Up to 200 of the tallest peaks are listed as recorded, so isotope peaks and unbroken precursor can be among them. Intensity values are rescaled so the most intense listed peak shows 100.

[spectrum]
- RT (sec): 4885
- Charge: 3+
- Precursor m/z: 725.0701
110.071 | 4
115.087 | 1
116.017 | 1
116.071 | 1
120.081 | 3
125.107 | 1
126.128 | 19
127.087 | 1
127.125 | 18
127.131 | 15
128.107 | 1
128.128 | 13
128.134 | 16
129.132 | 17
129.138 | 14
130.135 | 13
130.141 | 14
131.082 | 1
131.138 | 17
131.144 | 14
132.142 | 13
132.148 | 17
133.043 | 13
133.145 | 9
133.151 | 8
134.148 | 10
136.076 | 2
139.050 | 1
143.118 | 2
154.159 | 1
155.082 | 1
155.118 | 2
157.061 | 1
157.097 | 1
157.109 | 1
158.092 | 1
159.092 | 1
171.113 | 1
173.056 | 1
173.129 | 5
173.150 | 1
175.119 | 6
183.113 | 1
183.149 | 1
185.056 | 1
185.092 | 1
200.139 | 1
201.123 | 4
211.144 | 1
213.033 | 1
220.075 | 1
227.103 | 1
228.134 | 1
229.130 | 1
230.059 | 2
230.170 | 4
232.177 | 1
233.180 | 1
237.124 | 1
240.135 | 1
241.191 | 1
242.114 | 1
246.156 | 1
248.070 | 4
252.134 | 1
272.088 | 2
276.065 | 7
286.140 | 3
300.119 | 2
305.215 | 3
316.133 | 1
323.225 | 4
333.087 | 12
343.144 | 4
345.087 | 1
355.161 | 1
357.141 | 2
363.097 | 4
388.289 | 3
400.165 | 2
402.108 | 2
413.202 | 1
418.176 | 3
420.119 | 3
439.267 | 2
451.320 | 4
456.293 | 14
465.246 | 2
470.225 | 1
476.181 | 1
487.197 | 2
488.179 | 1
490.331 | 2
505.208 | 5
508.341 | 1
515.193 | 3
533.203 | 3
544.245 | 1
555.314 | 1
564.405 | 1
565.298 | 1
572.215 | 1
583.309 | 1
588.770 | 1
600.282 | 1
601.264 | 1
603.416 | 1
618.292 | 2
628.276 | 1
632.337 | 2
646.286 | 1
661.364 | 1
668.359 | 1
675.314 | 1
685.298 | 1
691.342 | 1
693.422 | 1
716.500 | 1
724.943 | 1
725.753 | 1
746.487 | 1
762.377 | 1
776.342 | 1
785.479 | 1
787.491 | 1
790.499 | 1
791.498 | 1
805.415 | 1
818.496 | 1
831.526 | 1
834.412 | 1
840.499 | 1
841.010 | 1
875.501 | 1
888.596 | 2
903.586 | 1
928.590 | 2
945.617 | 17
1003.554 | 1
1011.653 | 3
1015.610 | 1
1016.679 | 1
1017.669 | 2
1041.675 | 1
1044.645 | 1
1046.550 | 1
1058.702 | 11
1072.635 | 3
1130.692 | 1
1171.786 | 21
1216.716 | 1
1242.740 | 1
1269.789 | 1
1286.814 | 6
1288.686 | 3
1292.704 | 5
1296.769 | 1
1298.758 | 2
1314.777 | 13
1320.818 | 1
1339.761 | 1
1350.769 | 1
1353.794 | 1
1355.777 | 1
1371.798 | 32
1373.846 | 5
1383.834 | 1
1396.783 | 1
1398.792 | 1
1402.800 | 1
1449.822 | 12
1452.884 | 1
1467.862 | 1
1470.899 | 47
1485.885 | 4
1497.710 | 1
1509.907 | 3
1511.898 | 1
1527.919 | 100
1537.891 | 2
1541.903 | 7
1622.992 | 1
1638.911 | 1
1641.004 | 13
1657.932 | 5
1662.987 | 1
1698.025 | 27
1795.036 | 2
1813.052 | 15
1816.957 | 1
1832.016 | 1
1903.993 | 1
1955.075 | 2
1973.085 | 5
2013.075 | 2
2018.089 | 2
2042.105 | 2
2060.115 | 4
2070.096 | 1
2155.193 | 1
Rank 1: LSC(+57.02)DGLGPSDLLGK(+304.21)PLAR
Estimated probability: 0.99
Alternative assignments: n/a
Modified residues: carbamidomethylation on C3 and a TMTpro tag on K14 | Elemental formula: C88[13C]7H162N24[15N]2O29S | Explained intensity: 76% | Backbone bonds with an ion: 16 of 17 | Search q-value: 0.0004 | Precursor neutral mass: 2172.188 Da
Peak identities: 175.119: y1; 246.156: y2; 456.293: y4; 888.596: y5; 945.617: y6; 1058.702: y7; 1171.786: y8; 1286.814: y9; 1373.846: y10; 1470.899: y11; 1527.919: y12; 1641.004: y13; 1698.025: y14; 1813.052: y15; 1973.085: y16; 2060.115: y17; 201.123: b2; 476.181: b4; 533.203: b5; 646.286: b6; 157.109: y1-H2O; 158.092: y1-NH3; 229.130: y2-NH3; 439.267: y4-NH3; 928.590: y6-NH3; 1041.675: y7-NH3; 1269.789: y9-NH3; 1452.884: y11-H2O; 1509.907: y12-H2O; 1622.992: y13-H2O; 1795.036: y15-H2O; 1955.075: y16-H2O; 2042.105: y17-H2O; 183.113: b2-H2O; 343.144: b3-H2O; 515.193: b5-H2O; 628.276: b6-H2O; 685.298: b7-H2O; 173.129: a2; 505.208: a5; 618.292: a6; 127.087: int. GP-CO; 143.118: int. GL-CO; 155.082: int. GP; 157.097: int. PS-CO; 171.113: int. GL; 173.056: int. DG; 183.149: int. PL-CO; 185.092: int. PS; 211.144: int. PL; 220.075: int. SC(+57.02)-CO; 228.134: int. GLG; 230.059: int. SC(+57.02)-H2O; 242.114: int. GPS; 248.070: int. SC(+57.02); 276.065: int. C(+57.02)D; 286.140: int. DGL; 300.119: int. PSD; 333.087: int. C(+57.02)DG; 345.087: int. SC(+57.02)D-H2O; 357.141: int. GPSD; 363.097: int. SC(+57.02)D; 413.202: int. PSDL; 420.119: int. SC(+57.02)DG; 490.331: int. GK(+304.21); 583.309: int. PSDLLG; 603.416: int. LGK(+304.21); 716.500: int. LLGK(+304.21); 133.043: imm. C(cam); 305.215: intact tag; 126.128: reporter; 127.125: reporter; 127.131: reporter; 128.128: reporter; 128.134: reporter; 129.132: reporter; 129.138: reporter; 130.135: reporter; 130.141: reporter; 131.138: reporter; 131.144: reporter; 132.142: reporter; 132.148: reporter; 133.145: reporter; 133.151: reporter; 134.148: reporter

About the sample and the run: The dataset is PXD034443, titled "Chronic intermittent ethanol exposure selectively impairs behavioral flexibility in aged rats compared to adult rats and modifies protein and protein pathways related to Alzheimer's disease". This sample is of Rattus norvegicus origin. Conditions of this sample: material: hippocampus; time: young adult (8 weeks old at start); tmt mix: ethanol gavage and water gavage rats; fraction: 4. Proteins were cut into peptides with trypsin. Measured on Q Exactive HF.